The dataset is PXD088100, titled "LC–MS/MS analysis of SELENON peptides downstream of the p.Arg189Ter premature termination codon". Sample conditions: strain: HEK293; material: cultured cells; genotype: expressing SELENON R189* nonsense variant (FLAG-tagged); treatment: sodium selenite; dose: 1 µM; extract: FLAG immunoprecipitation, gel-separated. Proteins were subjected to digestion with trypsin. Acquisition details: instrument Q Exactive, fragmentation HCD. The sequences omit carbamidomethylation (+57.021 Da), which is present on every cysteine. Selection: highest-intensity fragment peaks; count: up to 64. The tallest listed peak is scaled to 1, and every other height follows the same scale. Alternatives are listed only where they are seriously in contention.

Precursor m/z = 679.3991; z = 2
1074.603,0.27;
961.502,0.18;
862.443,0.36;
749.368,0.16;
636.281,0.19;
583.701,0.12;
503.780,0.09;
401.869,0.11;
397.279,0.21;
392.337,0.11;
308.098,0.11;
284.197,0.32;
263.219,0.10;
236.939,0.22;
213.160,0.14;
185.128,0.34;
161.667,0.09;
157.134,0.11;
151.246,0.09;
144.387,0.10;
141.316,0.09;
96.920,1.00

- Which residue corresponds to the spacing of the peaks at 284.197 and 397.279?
  Spacing 113.082 -> leucine or isoleucine (L/I), residue mass 113.084.

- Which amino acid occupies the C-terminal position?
  Arginine [R].

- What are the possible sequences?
  IAVLVLLNEMSR
Match confidence: almost certain
Runners-up: none

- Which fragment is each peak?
  157.134 (a2); 185.128 (b2); 213.160 (int. VL); 284.197 (b3); 397.279 (b4); 636.281 (y5); 749.368 (y6); 862.443 (y7); 961.502 (y8); 1074.603 (y9)